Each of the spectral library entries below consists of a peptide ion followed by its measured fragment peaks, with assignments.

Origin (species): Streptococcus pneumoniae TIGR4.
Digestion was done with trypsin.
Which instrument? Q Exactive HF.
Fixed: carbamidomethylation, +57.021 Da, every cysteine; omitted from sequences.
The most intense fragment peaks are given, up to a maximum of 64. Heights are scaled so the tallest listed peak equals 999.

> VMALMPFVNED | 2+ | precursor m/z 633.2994
102.055=96 "immonium E"
104.054=101 "immonium M"
120.081=109 "immonium F"
134.046=151 "y1"
155.117=324
185.098=117
199.071=41
203.112=590
204.122=36
214.119=79
216.097=121
217.135=337
219.148=74
226.083=128
227.067=83
231.116=530 "b2"
241.139=34
244.092=280
245.110=999
246.130=75
252.095=41
257.137=32
263.088=59 "y2"
269.132=40
271.143=59
301.067=35
302.154=655 "b3"
314.146=31
316.167=321 "internal MAL"
317.175=67
340.171=100
341.096=31
343.078=52
344.198=379 "internal PFV"
360.102=76 "y3-NH3"
360.540=33
362.158=61
370.217=53
376.168=107 "internal MPF"
377.131=84 "y3"
387.241=175 "a4"
415.240=174 "b4"
416.236=40
419.213=35
430.209=31
433.190=57
441.177=46
447.217=76
453.257=51
458.244=154
470.280=51
475.239=57 "internal MPFV"
476.217=33
517.286=34
518.279=39
528.320=46
546.277=66 "b5"
559.287=46
570.265=41
587.276=96
659.356=55
703.292=83 "y6-NH3"
720.319=149 "y6"
721.336=49
Confidence in the match: confident, 99%

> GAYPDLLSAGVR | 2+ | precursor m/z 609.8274
86.097=570 "immonium L/I"
120.083=134
136.076=999 "immonium Y"
173.131=105 "internal LS-CO"
175.120=217 "y1"
201.125=96 "internal LS"
213.107=415
220.697=117
239.097=151
326.173=234 "internal PDL"
355.066=671
489.281=307 "y5"
538.304=145
602.360=271 "y6"
603.352=139
653.349=130
715.455=337 "y7"
782.342=118
830.458=133 "y8"
927.529=344 "y9"
928.554=136
Confidence in the match: confident, 99%

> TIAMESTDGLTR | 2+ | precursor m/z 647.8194
101.072=58
104.053=24 "immonium M"
127.087=70
142.123=37
143.118=30
175.101=122
185.128=17 "internal IA"
187.144=999 "a2"
203.084=53 "internal AM"
215.140=339 "b2"
231.099=10
233.093=15 "internal ME-CO"
242.152=20
259.142=12 "y2-NH3"
261.090=24 "internal ME"
268.165=13 "b3-H2O"
276.167=25 "y2"
286.176=170 "b3"
332.129=16 "internal AME"
389.249=13 "y3"
446.272=258 "y4"
561.301=34 "y5"
662.351=49 "y6"
749.378=201 "y7"
860.410=39 "y8-H2O"
878.420=180 "y8"
880.441=16
1009.465=102 "y9"
1080.500=235 "y10"
Confidence in the match: confident, 99%

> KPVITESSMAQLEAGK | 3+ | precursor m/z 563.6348
129.102=656 "y1-H2O"
147.113=310 "y1"
197.128=419 "internal PV"
200.104=302 "internal AQ"
204.134=423 "y2"
227.141=267
255.134=260
275.171=980 "y3"
329.137=361
386.196=282 "y4-H2O"
404.218=490 "y4"
517.297=725 "y5"
537.707=318
542.253=380
628.335=420 "y6-NH3"
635.669=298
645.374=362
668.394=274 "b6"
681.374=260
716.394=999 "y7"
717.381=361
824.449=644 "b8-H2O"
842.466=667 "b8"
Confidence in the match: confident, 99%